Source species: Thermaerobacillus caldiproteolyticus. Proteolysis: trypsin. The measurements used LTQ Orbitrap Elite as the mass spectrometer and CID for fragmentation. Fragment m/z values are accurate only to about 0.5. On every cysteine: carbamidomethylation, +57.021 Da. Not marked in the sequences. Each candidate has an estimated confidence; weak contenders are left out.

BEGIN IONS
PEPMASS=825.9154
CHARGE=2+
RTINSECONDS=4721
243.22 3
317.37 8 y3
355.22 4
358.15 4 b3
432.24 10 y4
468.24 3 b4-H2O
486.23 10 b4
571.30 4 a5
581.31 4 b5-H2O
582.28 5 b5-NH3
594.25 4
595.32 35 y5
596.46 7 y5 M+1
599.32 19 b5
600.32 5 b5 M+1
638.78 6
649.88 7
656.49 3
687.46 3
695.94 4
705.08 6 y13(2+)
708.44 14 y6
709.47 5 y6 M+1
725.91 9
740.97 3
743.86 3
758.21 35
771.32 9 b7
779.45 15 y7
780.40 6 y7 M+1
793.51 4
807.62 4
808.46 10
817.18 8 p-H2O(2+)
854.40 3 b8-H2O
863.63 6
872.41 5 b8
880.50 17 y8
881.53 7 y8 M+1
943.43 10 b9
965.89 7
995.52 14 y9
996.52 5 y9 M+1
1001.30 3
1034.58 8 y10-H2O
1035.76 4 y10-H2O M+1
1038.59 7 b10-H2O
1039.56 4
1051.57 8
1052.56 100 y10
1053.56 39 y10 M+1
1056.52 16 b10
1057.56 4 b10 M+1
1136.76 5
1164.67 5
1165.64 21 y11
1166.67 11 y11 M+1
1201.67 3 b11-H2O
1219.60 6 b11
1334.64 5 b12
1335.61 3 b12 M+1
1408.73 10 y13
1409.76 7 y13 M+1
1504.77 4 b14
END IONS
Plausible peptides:
- IEDQLGDTAIYN[Deamidated]GIK	firm
PTMs: deamidation on N12; Elemental formula: C72H115N17O27; Theoretical neutral mass: 1649.8148 Da; Error: +0.9 ppm; Share of listed intensity explained: 78%; Bonds covered: 12 of 14; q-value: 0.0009; Species: Thermaerobacillus caldiproteolyticus; Observed mass: 1649.816 Da; Residues whose order the peaks leave open: I1-E2, G13-I14